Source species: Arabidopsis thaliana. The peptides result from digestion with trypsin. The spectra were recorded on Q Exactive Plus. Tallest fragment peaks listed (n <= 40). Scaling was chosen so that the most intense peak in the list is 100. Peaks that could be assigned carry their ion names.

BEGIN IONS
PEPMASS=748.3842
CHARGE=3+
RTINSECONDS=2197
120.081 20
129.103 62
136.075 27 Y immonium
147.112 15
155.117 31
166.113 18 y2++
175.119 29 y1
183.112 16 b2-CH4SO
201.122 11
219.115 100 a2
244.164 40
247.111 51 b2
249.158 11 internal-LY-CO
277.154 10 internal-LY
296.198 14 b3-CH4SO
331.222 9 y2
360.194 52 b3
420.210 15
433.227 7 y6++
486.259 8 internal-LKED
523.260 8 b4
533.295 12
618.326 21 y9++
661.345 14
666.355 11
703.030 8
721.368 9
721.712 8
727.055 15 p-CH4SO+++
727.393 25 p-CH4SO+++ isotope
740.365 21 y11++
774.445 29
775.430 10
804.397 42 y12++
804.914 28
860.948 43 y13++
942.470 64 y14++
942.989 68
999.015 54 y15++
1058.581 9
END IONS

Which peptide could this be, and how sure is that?
M[Oxidation]VLYLKEDQLEYLEERR
Confidence in the match: almost certain